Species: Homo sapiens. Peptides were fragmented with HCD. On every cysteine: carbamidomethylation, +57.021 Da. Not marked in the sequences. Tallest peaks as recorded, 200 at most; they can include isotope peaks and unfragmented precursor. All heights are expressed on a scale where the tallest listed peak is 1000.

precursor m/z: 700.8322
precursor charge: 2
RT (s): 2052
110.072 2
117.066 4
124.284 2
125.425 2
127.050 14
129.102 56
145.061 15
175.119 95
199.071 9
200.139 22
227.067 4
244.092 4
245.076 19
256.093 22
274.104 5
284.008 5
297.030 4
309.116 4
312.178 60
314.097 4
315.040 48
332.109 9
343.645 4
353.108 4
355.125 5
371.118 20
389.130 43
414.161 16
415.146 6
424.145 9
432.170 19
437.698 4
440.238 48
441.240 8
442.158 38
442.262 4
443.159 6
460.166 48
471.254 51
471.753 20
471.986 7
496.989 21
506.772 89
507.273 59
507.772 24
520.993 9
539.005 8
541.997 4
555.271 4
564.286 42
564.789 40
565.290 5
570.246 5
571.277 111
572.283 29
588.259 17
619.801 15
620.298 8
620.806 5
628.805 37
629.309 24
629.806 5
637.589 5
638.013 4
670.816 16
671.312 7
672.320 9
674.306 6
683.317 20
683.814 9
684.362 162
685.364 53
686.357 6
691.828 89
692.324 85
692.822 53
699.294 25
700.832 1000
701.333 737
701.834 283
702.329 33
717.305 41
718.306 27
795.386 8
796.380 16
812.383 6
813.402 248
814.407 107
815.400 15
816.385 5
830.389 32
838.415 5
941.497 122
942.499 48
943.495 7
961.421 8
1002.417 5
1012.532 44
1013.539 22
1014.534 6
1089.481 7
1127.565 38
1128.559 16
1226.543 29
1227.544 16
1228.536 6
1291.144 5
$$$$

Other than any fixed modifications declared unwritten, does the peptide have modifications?
Modifications to report: none.

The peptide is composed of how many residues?
12 residues long.

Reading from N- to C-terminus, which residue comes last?
It is arginine (R).

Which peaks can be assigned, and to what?
175.12 y1, 312.18 y2, 440.24 y3, 571.28 y4, 684.36 y5, 813.40 y6, 941.50 y7, 471.25 y7++, 1012.53 y8, 506.77 y8++, 1127.57 y9, 564.29 y9++, 628.81 y10++, 672.32 y11++, 145.06 b2, 274.10 b3, 389.13 b4, 460.17 b5, 588.26 b6, 717.31 b7, 830.39 b8, 961.42 b9, 1089.48 b10, 1226.54 b11, 795.39 y6-H2O, 796.38 y6-NH3, 619.80 y10-H2O++, 127.05 b2-H2O, 256.09 b3-H2O, 371.12 b4-H2O, 442.16 b5-H2O, 570.25 b6-H2O, 812.38 b8-H2O, 117.07 a2, 432.17 a5, 691.83 parent-H2O++, 700.83 parent++, 200.14 int. AK, 227.07 int. ED-H2O, 245.08 int. ED, 314.10 int. SED-H2O, 332.11 int. SED, 442.26 int. AKEI, 110.07 immonium H, 441.24 y3 13C, 443.16 b5-H2O 13C, 471.75 y7++ 13C, 507.27 y8++ 13C, 507.77 y8++ 13C2, 564.79 y9++ 13C, 565.29 y9++ 13C2, 572.28 y4 13C, 620.30 y10-H2O++ 13C, 629.31 y10++ 13C, 629.81 y10++ 13C2, 685.36 y5 13C, 692.32 parent-H2O++ 13C, 692.82 parent-H2O++ 13C2, 701.33 parent++ 13C, 701.83 parent++ 13C2, 718.31 b7 13C, 814.41 y6 13C, 942.50 y7 13C, 943.50 y7 13C2, 1013.54 y8 13C, 1014.53 y8 13C2, 1128.56 y9 13C, 1227.54 b11 13C

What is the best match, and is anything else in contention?
GSEDAKEIMQHR, 99%

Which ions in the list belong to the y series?
y1, y2, y3, y4, y5, y6, y7, y8, y9, y10 and y11.

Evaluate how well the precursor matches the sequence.
Computed m/z 700.8330, giving -1.1 ppm error.